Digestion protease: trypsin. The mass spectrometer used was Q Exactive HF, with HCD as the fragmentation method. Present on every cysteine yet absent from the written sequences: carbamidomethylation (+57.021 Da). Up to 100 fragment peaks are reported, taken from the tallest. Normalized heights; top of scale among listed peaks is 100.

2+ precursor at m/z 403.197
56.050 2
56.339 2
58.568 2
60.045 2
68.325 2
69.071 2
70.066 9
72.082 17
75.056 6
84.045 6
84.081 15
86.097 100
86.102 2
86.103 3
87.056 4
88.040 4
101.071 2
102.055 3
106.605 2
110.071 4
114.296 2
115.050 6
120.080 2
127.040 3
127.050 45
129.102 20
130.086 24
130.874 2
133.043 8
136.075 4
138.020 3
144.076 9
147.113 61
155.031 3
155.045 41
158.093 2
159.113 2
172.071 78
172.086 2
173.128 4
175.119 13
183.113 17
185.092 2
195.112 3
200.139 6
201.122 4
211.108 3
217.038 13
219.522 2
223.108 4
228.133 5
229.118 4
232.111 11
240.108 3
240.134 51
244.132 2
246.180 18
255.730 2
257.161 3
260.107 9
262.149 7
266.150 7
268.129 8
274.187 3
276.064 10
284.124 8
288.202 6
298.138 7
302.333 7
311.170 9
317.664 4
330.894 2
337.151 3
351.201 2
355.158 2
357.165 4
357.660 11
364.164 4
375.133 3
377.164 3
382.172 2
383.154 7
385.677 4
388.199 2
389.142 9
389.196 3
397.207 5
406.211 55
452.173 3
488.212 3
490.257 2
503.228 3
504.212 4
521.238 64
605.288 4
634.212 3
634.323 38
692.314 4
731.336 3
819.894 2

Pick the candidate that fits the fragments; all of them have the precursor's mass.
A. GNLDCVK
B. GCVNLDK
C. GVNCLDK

A, which is GNLDCVK.

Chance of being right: 0.99
Peaks accounted for: Imm-L/I at 86.10; b2+ at 172.07; y4+ at 521.24; y1+ at 147.11; y3+ at 406.21; b2-NH3+ at 155.05; y5+ at 634.32; y1-NH3+ at 130.09; y1-H2O+ at 129.10; y2+ at 246.18; Imm-V at 72.08; Imm-K-NH3 at 84.08; internal CV-CO at 232.11; internal DC at 276.06; a2+ at 144.08; internal CV at 260.11; b3-NH3+ at 268.13; Imm-C(cam) at 133.04; b4-NH3+ at 383.15; internal NL-CO at 200.14; internal NL at 228.13; y5++ at 317.66; internal LD-CO at 201.12; Imm-D at 88.04; internal LD at 229.12; Imm-N at 87.06; y4-NH3+ at 504.21; internal DCV at 375.13; y6-NH3+ at 731.34; a3+ at 257.16; y4-H2O+ at 503.23; b4-H2O+ at 382.17; y3-H2O+ at 388.20